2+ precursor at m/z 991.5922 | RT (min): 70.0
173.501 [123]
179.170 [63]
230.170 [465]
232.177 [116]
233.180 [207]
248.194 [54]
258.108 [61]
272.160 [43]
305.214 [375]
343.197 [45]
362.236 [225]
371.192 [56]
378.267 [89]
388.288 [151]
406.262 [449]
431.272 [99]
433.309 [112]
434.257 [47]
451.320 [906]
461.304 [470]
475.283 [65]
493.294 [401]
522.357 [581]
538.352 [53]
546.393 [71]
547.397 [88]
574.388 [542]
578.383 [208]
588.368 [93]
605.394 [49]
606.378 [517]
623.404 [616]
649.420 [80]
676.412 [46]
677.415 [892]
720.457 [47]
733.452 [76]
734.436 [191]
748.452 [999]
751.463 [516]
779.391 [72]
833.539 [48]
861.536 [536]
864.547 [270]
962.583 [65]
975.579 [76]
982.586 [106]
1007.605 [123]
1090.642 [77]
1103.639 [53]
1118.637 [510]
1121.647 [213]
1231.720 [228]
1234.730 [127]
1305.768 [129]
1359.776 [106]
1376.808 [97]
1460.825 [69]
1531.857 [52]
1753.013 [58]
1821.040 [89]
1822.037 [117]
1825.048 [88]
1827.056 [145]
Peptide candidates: {"[TMTpro]-TSLAALEQIQTAK[TMTpro]": "firm"}
Modifications: a TMTpro tag on the N-terminus and a TMTpro tag on K13 | Molecular formula: C75[13C]14H154N18[15N]4O27 | Mass error: -0.3 ppm | Bonds covered: 11 of 12 | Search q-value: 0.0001 | Protein: GRIP1-associated protein 1 (Gripap1, Q9JHZ4) | Location: 336-348 | Taxon: Rattus norvegicus
Annotated peaks:
* 258.108 = int(EQ)
* 272.160 = int(SLA)
* 305.214 = tag ion
* 343.197 = int(IQT)
* 371.192 = int(LEQ)
* 378.267 = a1
* 406.262 = b1
* 433.309 = y1-H2O
* 451.320 = y1
* 475.283 = b2-H2O
* 493.294 = b2
* 522.357 = y2
* 578.383 = a3
* 588.368 = b3-H2O
* 605.394 = y3-H2O
* 606.378 = b3
* 623.404 = y3
* 649.420 = a4
* 677.415 = b4
* 720.457 = a5
* 733.452 = y4-H2O
* 734.436 = y4-NH3
* 748.452 = b5
* 751.463 = y4
* 833.539 = a6
* 861.536 = b6
* 864.547 = y5
* 975.579 = y6-NH3
* 982.586 = prec-H2O++
* 1090.642 = a8
* 1103.639 = y7-H2O
* 1118.637 = b8
* 1121.647 = y7
* 1231.720 = b9
* 1234.730 = y8
* 1305.768 = y9
* 1359.776 = b10
* 1376.808 = y10
* 1460.825 = b11
* 1531.857 = b12

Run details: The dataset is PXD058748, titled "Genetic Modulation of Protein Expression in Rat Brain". The sample was prepared from Rattus norvegicus. Sample details: material: whole brain. The protease used was trypsin. Tandem mass spectra were obtained on Orbitrap Fusion by means of HCD fragmentation.